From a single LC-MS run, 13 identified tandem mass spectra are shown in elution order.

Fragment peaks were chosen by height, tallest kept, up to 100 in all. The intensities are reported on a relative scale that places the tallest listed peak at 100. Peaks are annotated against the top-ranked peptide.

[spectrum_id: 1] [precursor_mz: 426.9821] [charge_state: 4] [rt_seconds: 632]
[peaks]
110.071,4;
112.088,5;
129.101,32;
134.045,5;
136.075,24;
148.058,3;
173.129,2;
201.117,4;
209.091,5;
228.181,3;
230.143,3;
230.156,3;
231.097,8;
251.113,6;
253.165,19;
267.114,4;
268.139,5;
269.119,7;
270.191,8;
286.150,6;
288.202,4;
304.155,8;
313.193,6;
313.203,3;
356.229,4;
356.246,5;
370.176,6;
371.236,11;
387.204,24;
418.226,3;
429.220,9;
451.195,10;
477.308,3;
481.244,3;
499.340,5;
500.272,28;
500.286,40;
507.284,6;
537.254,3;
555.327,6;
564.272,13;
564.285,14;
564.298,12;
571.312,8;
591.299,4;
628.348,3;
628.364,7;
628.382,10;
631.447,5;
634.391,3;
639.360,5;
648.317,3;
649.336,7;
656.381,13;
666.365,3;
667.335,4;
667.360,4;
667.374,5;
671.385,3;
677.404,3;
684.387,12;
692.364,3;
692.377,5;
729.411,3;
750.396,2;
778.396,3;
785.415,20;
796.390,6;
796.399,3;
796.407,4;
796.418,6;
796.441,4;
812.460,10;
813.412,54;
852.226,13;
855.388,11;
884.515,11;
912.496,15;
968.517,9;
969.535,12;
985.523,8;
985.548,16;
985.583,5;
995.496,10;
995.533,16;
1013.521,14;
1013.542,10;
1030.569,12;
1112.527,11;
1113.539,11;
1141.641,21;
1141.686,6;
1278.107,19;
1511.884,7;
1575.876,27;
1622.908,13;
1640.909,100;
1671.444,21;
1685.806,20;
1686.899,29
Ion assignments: y1 +E 148.058; y3 +RM[+15.9949] 451.195; y4 +L 564.285; y5 +K 692.377; y12 1575.876; b2 +ER 286.150; b4 +LR 555.327; b5 +E 684.387; b6 +E 813.412; b7 +V 912.496; b8 +T 1013.542; b8²⁺ 507.284; b9 +K 1141.641; b9²⁺ 571.312; y2-CH4SO 231.097; y3-CH4SO 387.204; y4-CH4SO 500.286; y5-CH4SO 628.382; y12-CH4SO 1511.884; b2-H2O 268.139; b2-NH3 269.119; b5-H2O 666.365; b5-NH3 667.360; b6-NH3 796.399; b8-H2O 995.533; a3 371.236; a5 656.381; a8 985.548; int TKLR 499.340; immonium R-NH3 112.088
Top candidate: ERLREEVTKLRM[+15.9949]E
Confidence: confident, 99%
Formula: C70H125N23O24S | Share of listed intensity explained: 36% | Bond coverage: 10 of 12 | Source protein: Low affinity immunoglobulin epsilon Fc receptor (FCER2, P06734) | Species: Homo sapiens

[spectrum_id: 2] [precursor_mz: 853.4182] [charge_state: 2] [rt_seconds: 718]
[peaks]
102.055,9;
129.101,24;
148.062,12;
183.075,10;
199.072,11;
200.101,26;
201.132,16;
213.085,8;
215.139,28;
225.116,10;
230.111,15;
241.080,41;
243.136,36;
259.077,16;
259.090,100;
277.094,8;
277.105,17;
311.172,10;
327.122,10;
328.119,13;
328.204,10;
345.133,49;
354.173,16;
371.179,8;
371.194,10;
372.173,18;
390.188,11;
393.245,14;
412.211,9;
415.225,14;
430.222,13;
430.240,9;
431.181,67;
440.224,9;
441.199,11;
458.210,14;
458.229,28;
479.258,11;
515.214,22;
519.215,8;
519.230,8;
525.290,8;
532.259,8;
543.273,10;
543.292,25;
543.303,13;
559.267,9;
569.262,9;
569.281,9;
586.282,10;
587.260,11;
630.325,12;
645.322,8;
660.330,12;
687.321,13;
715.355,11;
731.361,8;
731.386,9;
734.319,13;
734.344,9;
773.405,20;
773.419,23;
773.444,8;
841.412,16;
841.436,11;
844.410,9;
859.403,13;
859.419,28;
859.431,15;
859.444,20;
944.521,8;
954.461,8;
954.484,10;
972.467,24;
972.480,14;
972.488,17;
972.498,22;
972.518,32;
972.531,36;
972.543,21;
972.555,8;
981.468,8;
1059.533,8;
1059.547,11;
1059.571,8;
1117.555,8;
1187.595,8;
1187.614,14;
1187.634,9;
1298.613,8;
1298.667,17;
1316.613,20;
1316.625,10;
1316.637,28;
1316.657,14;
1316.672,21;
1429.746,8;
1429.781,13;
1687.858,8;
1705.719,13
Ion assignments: y1 +E 148.062; y2 +E 277.105; y3 +L 390.188; y4 +E 519.230; y6 +SQ 734.319; b2 +AQ 200.101; b3 +K 328.204; b4 +S 415.225; b5 +Q 543.292; b6 +S 630.325; b7 +T 731.361; b8 +Q 859.431; b8²⁺ 430.222; b9 +I 972.518; b10 +S 1059.547; b11 +Q 1187.595; b12 +E 1316.637; b13 +L 1429.746; b13²⁺ 715.355; y2-H2O 259.090; y3-H2O 372.173; b2-NH3 183.075; b3-NH3 311.172; b5-H2O 525.290; b8-H2O 841.412; b9-H2O 954.484; b12-H2O 1298.613; a9 944.521; precursor-H2O²⁺ 844.410; int QEL 371.194; int ISQE 458.229; immonium E 102.055
Top candidate: AQKSQSTQISQELEE
Confidence: confident, 99%
Formula: C69H116N20O30 | Share of listed intensity explained: 33% | Bond coverage: 13 of 14 | Source protein: Low affinity immunoglobulin epsilon Fc receptor (FCER2, P06734) | Species: Homo sapiens

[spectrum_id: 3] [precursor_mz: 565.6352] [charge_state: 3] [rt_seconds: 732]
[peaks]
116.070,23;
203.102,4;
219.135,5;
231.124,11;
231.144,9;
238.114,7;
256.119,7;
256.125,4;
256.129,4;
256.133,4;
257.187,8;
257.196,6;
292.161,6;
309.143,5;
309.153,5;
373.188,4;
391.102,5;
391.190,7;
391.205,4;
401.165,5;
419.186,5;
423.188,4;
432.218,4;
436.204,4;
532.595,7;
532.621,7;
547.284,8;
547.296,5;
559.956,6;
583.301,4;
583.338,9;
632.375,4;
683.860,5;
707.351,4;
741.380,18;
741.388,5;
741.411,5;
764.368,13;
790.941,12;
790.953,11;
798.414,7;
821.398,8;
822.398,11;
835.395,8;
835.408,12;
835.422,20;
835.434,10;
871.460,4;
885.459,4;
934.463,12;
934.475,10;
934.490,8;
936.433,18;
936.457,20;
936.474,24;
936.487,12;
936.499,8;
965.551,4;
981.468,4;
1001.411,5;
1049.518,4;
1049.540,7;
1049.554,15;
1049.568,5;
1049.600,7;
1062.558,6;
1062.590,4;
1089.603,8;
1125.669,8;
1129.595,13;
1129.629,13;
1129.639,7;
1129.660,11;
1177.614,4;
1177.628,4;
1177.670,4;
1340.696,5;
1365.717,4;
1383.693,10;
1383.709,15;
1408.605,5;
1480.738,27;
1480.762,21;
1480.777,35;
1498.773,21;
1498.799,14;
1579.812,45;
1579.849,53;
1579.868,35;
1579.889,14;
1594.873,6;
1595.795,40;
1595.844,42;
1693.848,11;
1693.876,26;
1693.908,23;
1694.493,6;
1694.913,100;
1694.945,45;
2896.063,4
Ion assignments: y1 +P 116.070; y7 764.368; y8 +A 835.408; y9 +T 936.457; y10 +I 1049.540; y11 +K 1177.628; y12 +Y 1340.696; y14 +GT 1498.773; y15 +P 1595.795; y15²⁺ 798.414; b11 1089.603; b15 1579.812; y14-H2O 1480.762; y14-NH3²⁺ 741.380; precursor-NH3³⁺ 559.956; int PGT 256.129; int PGTY 419.186; int PGTYK 547.284
Top candidate: VPGTYKITASARGYNP
Confidence: confident, 99%
Formula: C76H119N21O23 | Share of listed intensity explained: 22% | Bond coverage: 10 of 15 | Source protein: Carboxypeptidase D (CPD, O75976) | Species: Homo sapiens

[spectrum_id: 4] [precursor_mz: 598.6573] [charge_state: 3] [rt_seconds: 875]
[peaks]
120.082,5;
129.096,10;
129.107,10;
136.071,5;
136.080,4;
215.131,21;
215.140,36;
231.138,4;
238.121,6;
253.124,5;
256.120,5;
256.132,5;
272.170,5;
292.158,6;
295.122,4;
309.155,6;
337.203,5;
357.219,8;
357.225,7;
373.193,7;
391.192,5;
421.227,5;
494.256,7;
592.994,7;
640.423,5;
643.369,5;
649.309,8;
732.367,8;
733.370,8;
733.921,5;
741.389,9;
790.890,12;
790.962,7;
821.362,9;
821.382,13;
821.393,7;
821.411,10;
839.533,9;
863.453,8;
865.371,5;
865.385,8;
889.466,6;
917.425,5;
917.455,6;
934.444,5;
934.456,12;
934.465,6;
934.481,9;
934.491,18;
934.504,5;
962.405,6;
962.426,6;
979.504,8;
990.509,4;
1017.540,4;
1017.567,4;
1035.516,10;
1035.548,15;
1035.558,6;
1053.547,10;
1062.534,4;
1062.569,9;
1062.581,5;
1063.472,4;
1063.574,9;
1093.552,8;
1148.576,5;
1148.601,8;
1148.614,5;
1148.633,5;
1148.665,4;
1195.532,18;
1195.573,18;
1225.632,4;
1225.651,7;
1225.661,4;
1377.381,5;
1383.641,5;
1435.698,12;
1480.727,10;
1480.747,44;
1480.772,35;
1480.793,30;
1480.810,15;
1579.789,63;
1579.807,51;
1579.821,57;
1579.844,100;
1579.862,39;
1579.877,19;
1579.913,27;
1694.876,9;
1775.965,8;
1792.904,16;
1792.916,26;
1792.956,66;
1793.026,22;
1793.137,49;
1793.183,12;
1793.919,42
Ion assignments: y2 +PV 215.140; y8 863.453; y9 +A 934.481; y10 +T 1035.516; y11 +I 1148.601; y16 1694.876; b14²⁺ 733.370; b15 +N 1579.821; y9-NH3 917.455; y10-H2O 1017.540; y15-NH3²⁺ 790.890; precursor-NH3³⁺ 592.994
Top candidate: VPGTYKITASARGYNPV
Confidence: fairly confident, 90%
Formula: C81H128N22O24 | Share of listed intensity explained: 13% | Bond coverage: 7 of 16 | Source protein: Carboxypeptidase D (CPD, O75976) | Species: Homo sapiens

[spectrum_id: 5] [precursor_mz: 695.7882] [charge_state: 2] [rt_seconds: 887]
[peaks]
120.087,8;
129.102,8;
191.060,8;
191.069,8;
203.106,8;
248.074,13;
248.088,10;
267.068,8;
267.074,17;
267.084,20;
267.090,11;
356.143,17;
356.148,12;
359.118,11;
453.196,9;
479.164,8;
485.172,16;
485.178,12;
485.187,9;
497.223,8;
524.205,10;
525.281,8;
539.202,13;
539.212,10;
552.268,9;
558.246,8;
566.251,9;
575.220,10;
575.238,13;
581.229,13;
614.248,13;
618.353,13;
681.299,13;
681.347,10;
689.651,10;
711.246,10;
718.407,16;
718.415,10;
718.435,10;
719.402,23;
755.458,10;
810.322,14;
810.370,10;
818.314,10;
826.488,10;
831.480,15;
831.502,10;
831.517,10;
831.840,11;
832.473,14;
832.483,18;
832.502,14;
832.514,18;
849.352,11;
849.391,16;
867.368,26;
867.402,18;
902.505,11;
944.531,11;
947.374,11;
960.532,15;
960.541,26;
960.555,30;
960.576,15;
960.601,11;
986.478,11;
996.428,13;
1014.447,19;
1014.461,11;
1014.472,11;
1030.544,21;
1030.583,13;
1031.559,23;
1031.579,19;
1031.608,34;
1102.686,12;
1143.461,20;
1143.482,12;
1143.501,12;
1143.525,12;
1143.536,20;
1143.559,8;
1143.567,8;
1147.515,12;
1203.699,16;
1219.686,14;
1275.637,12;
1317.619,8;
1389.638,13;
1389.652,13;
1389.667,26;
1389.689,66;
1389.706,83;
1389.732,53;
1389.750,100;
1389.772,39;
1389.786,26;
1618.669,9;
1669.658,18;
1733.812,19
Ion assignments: y2 +GD 191.069; y3 +G 248.088; y5 +FE 524.205; y6 +G 581.229; b5 552.268; b6 +E 681.299; b7 +E 810.370; b8 +G 867.368; b9 +F 1014.447; b10 +E 1143.482; y4-H2O 359.118; b8-H2O 849.352; b9-H2O 996.428
Top candidate: PVPEEEEGFEGGD
Confidence: fairly confident, 90%
Formula: C59H83N13O26 | Share of listed intensity explained: 10% | Bond coverage: 7 of 12 | Source protein: Drebrin (DBN1, Q16643) | Species: Homo sapiens

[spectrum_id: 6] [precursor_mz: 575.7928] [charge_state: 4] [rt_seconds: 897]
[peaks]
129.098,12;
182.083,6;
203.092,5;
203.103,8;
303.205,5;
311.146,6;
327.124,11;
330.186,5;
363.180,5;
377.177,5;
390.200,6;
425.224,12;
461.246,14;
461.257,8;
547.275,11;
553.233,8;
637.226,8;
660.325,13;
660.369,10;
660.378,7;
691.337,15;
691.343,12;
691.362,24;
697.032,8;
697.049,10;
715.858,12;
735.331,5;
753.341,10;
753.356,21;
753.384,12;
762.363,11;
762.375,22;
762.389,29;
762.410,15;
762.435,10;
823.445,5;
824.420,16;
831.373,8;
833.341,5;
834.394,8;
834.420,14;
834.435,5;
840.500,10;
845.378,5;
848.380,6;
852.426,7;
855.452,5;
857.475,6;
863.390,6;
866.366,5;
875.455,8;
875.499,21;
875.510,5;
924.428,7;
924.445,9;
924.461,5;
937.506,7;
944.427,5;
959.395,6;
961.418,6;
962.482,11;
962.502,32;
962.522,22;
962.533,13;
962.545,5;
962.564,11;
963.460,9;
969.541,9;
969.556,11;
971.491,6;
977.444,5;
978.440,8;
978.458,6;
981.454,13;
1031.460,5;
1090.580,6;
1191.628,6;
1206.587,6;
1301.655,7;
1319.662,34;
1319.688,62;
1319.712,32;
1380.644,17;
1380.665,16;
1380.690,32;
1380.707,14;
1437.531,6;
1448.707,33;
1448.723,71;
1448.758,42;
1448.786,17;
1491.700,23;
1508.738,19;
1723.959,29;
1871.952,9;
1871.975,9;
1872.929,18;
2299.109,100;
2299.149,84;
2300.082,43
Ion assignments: y2 +RK 303.205; y5 +EQM 691.362; y6 +A 762.389; y7 +L 875.455; y8 +S 962.502; y9 +Q 1090.580; y10 +T 1191.628; y12 +GA 1319.662; y12²⁺ 660.325; y13 +E 1448.723; y18 1872.929; b8 753.356; b8²⁺ 377.177; b9 +V 852.426; b10 +E 981.454; y7-H2O 857.475; y12-H2O 1301.655; y13-H2O²⁺ 715.858; b7-H2O²⁺ 311.146; b8-H2O 735.331; b9-H2O 834.420; b10-H2O 963.460; a9 824.420
Top candidate: DPSKPGGNVEGATQSLAEQMRK
Confidence: confident, 99%
Formula: C94H158N30O35S | Share of listed intensity explained: 25% | Bond coverage: 11 of 21 | Source protein: Sequestosome-1 (SQSTM1, Q13501) | Species: Homo sapiens

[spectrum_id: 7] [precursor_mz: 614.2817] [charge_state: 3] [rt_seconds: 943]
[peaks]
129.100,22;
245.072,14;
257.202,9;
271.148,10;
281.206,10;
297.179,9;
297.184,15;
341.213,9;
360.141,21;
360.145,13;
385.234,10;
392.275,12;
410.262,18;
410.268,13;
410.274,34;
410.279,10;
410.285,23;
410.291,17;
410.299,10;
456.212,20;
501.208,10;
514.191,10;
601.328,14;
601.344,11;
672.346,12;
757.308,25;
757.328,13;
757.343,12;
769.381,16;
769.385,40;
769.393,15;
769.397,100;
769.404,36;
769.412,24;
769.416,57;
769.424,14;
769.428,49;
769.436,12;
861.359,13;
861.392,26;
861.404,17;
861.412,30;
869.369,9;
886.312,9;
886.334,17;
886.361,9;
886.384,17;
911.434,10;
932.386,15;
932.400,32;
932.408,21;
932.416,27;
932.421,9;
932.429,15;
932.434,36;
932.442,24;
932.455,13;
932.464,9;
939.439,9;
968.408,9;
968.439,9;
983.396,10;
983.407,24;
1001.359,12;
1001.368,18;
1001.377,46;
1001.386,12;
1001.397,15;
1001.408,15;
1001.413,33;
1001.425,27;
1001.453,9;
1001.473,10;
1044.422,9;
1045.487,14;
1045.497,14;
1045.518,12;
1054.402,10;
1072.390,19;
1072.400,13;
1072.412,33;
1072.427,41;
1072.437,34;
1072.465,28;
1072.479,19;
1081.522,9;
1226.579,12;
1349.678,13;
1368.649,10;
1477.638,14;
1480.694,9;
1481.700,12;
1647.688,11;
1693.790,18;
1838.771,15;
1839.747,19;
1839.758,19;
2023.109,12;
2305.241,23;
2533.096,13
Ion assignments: y3 +PDE 360.141; y5 +KI 601.328; y6 +A 672.346; y7 +P 769.412; b4 456.212; b6 +WD 757.308; b7 +E 886.361; b8 +D 1001.386; b8²⁺ 501.208; b9 +A 1072.427; b13 1481.700; b15 +PD 1693.790; y2-H2O 245.072; b8-H2O 983.396; b9-H2O 1054.402; a9 1044.422
Top candidate: KPDDWDEDAPAKIPDE
Confidence: fairly confident, 90%
Formula: C80H117N19O31 | Share of listed intensity explained: 14% | Bond coverage: 9 of 15 | Source protein: Calnexin (CANX, P27824) | Species: Homo sapiens

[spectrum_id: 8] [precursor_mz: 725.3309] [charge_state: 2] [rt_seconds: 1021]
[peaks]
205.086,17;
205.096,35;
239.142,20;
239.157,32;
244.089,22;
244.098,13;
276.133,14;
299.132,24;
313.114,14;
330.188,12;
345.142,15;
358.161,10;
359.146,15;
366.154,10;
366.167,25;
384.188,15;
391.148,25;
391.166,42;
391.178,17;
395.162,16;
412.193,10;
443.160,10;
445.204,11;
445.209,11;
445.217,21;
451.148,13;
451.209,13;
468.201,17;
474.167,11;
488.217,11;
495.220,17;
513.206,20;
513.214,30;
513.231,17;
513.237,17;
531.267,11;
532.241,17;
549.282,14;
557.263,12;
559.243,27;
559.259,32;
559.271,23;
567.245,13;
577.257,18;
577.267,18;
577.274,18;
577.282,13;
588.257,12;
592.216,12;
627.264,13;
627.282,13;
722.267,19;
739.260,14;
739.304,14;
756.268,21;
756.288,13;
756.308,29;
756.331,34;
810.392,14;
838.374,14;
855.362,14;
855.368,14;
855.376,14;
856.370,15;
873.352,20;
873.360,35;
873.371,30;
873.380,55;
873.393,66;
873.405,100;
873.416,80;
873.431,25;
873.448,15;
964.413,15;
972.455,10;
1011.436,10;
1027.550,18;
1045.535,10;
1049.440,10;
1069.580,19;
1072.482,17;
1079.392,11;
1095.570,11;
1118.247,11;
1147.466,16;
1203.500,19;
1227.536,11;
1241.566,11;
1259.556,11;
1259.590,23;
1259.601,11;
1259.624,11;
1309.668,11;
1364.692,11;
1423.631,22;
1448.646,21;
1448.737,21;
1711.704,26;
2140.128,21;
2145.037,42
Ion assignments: y8 873.393; y9 +V 972.455; b2 +FG 205.096; b3 +A 276.133; b4 +D 391.166; b6 +SV 577.257; b12 1203.500; y8-H2O 855.376; y8-NH3 856.370; y12-H2O 1227.536; b6-H2O 559.243
Top candidate: FGADSVPANTENEV
Confidence: fairly confident, 90%
Formula: C61H92N16O25 | Share of listed intensity explained: 14% | Bond coverage: 6 of 13 | Source protein: Amyloid-beta precursor protein (APP, P05067) | Species: Homo sapiens

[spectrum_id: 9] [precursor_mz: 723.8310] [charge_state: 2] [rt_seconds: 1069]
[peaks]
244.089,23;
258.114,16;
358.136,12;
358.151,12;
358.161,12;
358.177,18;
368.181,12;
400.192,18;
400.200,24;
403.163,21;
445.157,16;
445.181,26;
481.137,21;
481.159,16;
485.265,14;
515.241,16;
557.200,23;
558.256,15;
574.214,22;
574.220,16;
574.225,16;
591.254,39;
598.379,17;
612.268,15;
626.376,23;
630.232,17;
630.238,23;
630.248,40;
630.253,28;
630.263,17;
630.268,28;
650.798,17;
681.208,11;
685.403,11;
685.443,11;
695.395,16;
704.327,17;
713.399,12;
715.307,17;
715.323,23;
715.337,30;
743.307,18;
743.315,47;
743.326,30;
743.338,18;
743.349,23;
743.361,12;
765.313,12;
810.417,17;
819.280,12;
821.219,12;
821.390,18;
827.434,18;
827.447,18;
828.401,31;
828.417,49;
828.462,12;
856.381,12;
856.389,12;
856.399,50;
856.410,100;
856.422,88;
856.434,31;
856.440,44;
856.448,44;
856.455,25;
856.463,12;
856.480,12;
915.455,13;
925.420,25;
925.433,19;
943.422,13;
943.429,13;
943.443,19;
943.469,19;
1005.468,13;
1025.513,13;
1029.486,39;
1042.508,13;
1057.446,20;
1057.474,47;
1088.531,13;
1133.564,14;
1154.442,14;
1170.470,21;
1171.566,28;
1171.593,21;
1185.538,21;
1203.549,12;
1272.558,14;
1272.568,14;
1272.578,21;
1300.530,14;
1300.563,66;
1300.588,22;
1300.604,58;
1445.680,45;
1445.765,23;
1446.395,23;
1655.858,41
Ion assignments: y5 591.254; y6 +I 704.327; y9 +RDL 1088.531; b4 515.241; b5 +D 630.248; b6 +L 743.326; b7 +I 856.410; b8 +S 943.443; b9 +N 1057.474; b10 +N 1171.566; b11 +E 1300.588; b11²⁺ 650.798; y2-H2O 258.114; y5-NH3 574.214; b8-H2O 925.433; a6 715.337; a7 828.417; a8 915.455; a11 1272.578; precursor-NH3²⁺ 715.307; int NNE 358.136; int DQR 400.192
Top candidate: DDQRDLISNNEQ
Confidence: confident, 99%
Formula: C56H91N19O26 | Share of listed intensity explained: 26% | Bond coverage: 9 of 11 | Source protein: HLA class II histocompatibility antigen gamma chain (CD74, P04233) | Species: Homo sapiens

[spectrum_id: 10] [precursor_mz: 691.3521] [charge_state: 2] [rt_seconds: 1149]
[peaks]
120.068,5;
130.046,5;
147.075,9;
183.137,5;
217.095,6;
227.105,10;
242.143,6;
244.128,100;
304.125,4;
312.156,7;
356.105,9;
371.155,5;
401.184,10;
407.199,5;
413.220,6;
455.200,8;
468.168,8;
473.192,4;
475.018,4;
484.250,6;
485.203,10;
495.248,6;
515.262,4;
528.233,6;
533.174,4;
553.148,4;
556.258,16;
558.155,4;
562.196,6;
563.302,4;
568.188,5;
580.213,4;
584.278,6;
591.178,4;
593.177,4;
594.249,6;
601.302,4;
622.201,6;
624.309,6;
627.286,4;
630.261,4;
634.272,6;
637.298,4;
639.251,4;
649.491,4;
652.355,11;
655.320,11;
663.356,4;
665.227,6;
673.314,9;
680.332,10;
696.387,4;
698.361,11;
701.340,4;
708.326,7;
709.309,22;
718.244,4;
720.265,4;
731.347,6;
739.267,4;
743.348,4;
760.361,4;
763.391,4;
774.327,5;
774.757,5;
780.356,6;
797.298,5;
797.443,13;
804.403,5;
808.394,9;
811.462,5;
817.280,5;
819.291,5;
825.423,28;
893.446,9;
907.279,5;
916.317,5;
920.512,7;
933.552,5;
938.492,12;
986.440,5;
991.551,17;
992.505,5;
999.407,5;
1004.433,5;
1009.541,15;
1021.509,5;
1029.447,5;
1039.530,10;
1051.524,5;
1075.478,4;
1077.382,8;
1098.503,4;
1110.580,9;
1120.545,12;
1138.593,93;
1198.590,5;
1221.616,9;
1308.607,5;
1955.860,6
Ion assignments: y1 +Q 147.075; y2 +P 244.128; b4 413.220; b6 +GN 584.278; b7 +A 655.320; b9 +GL 825.423; b10 +L 938.492; b11 +A 1009.541; b12 +E 1138.593; y1-NH3 130.046; y2-NH3 227.105; y6-H2O 652.355; b7-H2O 637.298; b9-NH3 808.394; b10-H2O 920.512; b11-H2O 991.551; b11-NH3 992.505; b12-H2O 1120.545; a12 1110.580; int PTDG 371.155; int PTDGN 485.203
Top candidate: VPTDGNAGLLAEPQ
Confidence: confident, 99%
Formula: C59H96N16O22 | Share of listed intensity explained: 45% | Bond coverage: 8 of 13 | Source protein: Amyloid-beta precursor protein (APP, P05067) | Species: Homo sapiens

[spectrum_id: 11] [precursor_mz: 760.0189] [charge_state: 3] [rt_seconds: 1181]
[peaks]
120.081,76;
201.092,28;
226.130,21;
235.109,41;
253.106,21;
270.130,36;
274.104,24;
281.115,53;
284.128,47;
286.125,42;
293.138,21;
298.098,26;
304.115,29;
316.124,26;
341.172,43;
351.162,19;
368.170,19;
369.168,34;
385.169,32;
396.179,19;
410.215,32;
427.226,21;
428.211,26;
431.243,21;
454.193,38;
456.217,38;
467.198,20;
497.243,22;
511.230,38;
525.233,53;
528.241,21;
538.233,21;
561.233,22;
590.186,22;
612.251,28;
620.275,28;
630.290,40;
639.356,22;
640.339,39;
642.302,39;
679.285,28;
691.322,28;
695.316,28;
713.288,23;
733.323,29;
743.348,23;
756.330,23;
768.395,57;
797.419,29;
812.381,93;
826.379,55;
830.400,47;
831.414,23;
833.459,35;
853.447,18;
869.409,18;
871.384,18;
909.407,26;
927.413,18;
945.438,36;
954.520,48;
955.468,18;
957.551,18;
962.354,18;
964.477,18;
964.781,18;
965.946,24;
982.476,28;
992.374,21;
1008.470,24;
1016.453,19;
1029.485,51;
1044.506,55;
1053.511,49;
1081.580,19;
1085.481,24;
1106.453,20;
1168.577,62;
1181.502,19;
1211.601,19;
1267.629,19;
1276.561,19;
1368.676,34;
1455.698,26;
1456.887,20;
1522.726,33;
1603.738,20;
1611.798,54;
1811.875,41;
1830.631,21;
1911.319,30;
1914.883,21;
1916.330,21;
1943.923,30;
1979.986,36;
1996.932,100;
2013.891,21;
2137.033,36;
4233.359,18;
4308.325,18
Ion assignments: y2 +FD 281.115; y4 +AD 467.198; y11 1106.453; b3 +DPA 284.128; b4 +T 385.169; b7 +SAS 630.290; b9 +TV 830.400; b10 +D 945.438; b11 +V 1044.506; b17 1611.798; b19 +AE 1811.875; b5-H2O 454.193; b6-H2O 525.233; b7-H2O 612.251; b8-H2O 713.288; b9-H2O 812.381; b10-H2O 927.413; b16-H2O 1522.726; b17-H2O²⁺ 797.419; b21-H2O 1979.986; int PSAAE 456.217; immonium F 120.081; b9 M+1 831.414
Top candidate: DPATSASTVDVKPSPSAAEADFD
Confidence: fairly confident, 90%
Formula: C96H148N24O40 | Share of listed intensity explained: 30% | Bond coverage: 10 of 22 | Source protein: Tax1-binding protein 1 (TAX1BP1, Q86VP1) | Species: Homo sapiens

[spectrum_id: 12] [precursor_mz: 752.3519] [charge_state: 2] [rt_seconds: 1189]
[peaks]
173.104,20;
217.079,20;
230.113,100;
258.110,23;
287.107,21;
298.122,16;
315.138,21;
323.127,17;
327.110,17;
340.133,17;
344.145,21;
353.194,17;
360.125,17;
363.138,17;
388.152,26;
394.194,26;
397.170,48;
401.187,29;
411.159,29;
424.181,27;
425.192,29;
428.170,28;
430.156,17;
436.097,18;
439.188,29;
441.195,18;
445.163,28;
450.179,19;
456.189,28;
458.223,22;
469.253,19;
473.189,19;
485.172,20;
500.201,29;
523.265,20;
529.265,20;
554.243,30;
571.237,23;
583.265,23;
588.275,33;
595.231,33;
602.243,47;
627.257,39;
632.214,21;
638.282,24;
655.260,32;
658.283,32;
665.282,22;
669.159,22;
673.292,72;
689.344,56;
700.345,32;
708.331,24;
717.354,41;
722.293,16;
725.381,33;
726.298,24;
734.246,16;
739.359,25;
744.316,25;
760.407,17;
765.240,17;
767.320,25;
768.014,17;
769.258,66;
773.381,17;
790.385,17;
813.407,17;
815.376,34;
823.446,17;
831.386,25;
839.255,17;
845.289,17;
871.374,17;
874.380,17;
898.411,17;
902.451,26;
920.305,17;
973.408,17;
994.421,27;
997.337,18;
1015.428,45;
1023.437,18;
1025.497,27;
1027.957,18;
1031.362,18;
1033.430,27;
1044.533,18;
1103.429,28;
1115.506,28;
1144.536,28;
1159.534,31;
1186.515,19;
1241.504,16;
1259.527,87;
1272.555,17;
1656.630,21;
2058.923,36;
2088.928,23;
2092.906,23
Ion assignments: y7 689.344; y8 +A 760.407; y10 +AA 902.451; b7 602.243; b8 +A 673.292; b9 +A 744.316; b10 +A 815.376; b12 +TG 973.408; b15 +NGD 1259.527; y9-H2O 813.407; b5-H2O 456.189; b8-H2O 655.260; b9-H2O 726.298; b11-H2O 898.411; b15-H2O 1241.504
Top candidate: ADDTAGAAAATGNGDIL
Confidence: fairly confident, 90%
Formula: C60H98N18O27 | Share of listed intensity explained: 20% | Bond coverage: 6 of 16 | Source protein: N(4)-(beta-N-acetylglucosaminyl)-L-asparaginase (AGA, P20933) | Species: Homo sapiens

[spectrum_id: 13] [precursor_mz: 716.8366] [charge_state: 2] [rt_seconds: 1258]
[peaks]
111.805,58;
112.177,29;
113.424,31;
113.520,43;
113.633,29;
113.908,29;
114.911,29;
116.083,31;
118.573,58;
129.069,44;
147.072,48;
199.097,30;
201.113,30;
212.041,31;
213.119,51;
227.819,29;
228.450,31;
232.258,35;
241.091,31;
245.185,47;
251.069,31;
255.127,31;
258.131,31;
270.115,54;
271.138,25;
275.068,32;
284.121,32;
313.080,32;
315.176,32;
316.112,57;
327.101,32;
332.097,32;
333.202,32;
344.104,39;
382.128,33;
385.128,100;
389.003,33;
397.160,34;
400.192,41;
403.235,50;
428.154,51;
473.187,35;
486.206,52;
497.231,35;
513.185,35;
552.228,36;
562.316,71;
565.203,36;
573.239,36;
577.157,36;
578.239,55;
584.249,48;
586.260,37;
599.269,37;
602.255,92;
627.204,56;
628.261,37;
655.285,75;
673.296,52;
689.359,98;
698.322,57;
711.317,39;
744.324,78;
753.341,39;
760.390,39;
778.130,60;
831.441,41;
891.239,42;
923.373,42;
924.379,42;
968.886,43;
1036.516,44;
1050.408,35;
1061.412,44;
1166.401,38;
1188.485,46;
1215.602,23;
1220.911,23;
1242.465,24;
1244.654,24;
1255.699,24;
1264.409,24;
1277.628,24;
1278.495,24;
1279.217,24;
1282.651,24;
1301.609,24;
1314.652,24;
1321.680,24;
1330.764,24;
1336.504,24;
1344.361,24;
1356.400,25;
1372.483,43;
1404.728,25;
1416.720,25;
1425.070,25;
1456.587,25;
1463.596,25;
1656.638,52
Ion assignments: y2 +IL 245.185; y7 689.359; y8 +A 760.390; y9 +A 831.441; b3 +DDT 332.097; b7 602.255; b8 +A 673.296; b9 +A 744.324; b14 1188.485; b15 +I 1301.609; b4-H2O 385.128; b6-H2O 513.185; b7-H2O 584.249; b8-H2O 655.285; int AAAT 315.176; int NGDI 400.192
Top candidate: DDTAGAAAATGNGDIL
Confidence: fairly confident, 90%
Formula: C57H93N17O26 | Share of listed intensity explained: 23% | Bond coverage: 6 of 15 | Source protein: N(4)-(beta-N-acetylglucosaminyl)-L-asparaginase (AGA, P20933) | Species: Homo sapiens

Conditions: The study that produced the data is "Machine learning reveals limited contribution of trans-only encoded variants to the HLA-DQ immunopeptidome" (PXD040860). Sample source (organism): Homo sapiens. Sample conditions: run type: fraction series; strain: IHW09031; material: HLA-homozygous B lymphoblastoid cells; medium: RPMI with 15% fetal bovine serum and sodium pyruvate; extract: HLA-DQ-bound peptides (SPVL3 antibody affinity eluate); fraction: RP-HPLC fraction 19. No digest: the peptides were measured without adding a protease. Instrument used: TripleTOF 5600.